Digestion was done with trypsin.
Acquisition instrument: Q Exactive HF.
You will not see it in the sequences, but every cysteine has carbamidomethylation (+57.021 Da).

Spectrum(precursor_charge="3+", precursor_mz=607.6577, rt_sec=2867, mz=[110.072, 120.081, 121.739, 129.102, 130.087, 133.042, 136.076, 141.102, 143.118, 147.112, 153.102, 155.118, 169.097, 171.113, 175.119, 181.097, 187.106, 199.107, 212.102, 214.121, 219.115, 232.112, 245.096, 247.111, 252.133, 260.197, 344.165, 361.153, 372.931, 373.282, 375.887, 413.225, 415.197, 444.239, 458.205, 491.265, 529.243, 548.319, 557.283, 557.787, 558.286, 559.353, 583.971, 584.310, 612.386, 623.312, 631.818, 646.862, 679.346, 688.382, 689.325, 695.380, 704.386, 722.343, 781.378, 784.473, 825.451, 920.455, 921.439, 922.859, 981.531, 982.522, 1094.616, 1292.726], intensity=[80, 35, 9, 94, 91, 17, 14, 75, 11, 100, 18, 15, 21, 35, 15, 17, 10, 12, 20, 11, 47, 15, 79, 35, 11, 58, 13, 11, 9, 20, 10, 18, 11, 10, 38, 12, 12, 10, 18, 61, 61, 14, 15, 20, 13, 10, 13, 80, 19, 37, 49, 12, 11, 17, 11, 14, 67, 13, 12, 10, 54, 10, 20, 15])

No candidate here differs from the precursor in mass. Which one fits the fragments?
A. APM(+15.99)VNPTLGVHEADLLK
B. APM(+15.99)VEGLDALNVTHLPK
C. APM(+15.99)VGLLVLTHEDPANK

It is A, APM(+15.99)VNPTLGVHEADLLK. b and y ions that find a matching peak: 17 for A, 3 for B and 3 for C.

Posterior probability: 0.99
Assigned peaks: 147.112 is y1+ +K; 260.197 is y2+ +L; 373.282 is y3+ +L; 559.353 is y5+ +AD; 688.382 is y6+ +E; 825.451 is y7+ +H; 413.225 is y7++; 981.531 is y9+ +GV; 491.265 is y9++; 1094.616 is y10+ +L; 1292.726 is y12+ +PT; 646.862 is y12++; 169.097 is b2+ +AP; 415.197 is b4+ +M(+15.99)V; 529.243 is b5+ +N; 631.818 is b12++; 781.378 is b15++ +ADL; 129.102 is y1-H2O+; 130.087 is y1-NH3+; 695.380 is y13-NH3++; 252.133 is b3-CH4SO+; 558.286 is b11-H2O++; 623.312 is b12-NH3++; 141.102 is a2+; 143.118 is int(LG-CO); 171.113 is int(LG); 181.097 is int(PT-H2O); 199.107 is int(PT); 212.102 is int(NP); 219.115 is int(M(+15.99)V-CO); 245.096 is int(PM(+15.99)); 247.111 is int(M(+15.99)V); 344.165 is int(PM(+15.99)V); 361.153 is int(M(+15.99)VN); 458.205 is int(PM(+15.99)VN); 110.072 is H immonium